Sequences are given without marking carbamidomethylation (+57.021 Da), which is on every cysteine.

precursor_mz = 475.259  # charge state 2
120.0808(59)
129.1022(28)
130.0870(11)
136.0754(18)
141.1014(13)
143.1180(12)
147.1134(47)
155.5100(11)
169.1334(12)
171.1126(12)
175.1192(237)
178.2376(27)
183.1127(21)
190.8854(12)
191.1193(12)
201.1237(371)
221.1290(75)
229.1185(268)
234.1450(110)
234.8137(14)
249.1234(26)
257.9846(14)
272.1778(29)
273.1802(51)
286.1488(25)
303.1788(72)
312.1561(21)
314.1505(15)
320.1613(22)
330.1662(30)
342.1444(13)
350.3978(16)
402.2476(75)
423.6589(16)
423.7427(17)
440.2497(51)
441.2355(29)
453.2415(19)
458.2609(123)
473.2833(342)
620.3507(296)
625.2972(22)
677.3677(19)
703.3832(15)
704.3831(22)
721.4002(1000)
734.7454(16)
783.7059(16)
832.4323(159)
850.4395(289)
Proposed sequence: VETFAVQR (99%)
Share of listed intensity explained: 81% | Protein match: Ubiquitin conjugation factor E4 A (LOC113498635, A0A7E5W1M8) | Protein positions: 940-947 | Organism: Trichoplusia ni | Residues whose order the peaks leave open: none
Labelled peaks: imm. F = 120.0808, internal AV-CO = 143.1180, internal AV = 171.1126, y1 = 175.1192, a2 = 201.1237, internal TF-CO = 221.1290, b2 = 229.1185, internal TF = 249.1234, y2-NH3 = 286.1488, y2 = 303.1788, b3-H2O = 312.1561, internal TFA = 320.1613, b3 = 330.1662, y3 = 402.2476, y4 = 473.2833, y5 = 620.3507, y6-H2O = 703.3832, y6 = 721.4002, y7-H2O = 832.4323, y7 = 850.4395

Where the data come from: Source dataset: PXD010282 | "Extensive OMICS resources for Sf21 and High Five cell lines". Species listed for the study: Spodoptera frugiperda and Trichoplusia ni. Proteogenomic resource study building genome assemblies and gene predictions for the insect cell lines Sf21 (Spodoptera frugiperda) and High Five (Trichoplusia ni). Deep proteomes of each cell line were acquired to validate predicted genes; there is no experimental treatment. Protease for the digest: trypsin. Processing: isotope clusters collapsed and converted to charge 1; other peaks left as measured.